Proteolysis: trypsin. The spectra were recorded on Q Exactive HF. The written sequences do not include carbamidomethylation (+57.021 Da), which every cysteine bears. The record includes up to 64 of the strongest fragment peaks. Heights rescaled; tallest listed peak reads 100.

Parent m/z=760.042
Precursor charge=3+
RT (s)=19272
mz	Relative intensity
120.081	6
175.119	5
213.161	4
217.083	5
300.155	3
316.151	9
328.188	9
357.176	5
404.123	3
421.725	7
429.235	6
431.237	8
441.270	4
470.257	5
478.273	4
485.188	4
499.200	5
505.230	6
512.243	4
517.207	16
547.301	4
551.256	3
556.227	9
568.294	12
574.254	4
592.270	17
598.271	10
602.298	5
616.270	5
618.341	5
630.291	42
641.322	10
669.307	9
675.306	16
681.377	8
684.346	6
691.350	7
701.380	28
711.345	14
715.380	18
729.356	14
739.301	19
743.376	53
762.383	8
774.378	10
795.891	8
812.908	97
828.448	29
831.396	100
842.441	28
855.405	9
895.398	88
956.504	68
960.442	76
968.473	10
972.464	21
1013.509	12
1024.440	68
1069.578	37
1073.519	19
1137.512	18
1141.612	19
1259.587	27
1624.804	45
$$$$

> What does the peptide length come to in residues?
It has 21 residues.

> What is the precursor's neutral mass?
The m/z less the proton mass (1.00728), all multiplied by 3, is 2277.104 Da.

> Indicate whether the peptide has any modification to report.
Yes, the peptide carries oxidation on M16.

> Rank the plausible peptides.
LCDGAIIVIDALEGVM(+15.99)SNTDR
Match probability: 99%

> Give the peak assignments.
y8-CH4SO	831.396
y8	895.398
y9-CH4SO	960.442
y9	1024.440
b7	743.376
b6	630.291
b8	842.441
y12-CH4SO	1259.587
y10-CH4SO	1073.519
b11	1141.612
y6	739.301
a7	715.380
y10	1137.512
y5	592.270
y6-CH4SO	675.306
b5	517.207
y7-CH4SO	774.378
int(VID)	328.188
y4	505.230
a6	602.298
b5-H2O	499.200
y1	175.119
int(DGAI)	357.176
int(IVID)	441.270
y5-H2O	574.254
int(CDGA)	404.123
int(IDA)	300.155
Probable co-eluting peptide: TDVLLLPEEEAIQFLHQQR (3+), giving b2 217.083, b3 316.151, b4 429.235, y3 431.237, y4 568.294, y5 681.377, y6 828.448, y7 956.504, y13 1624.804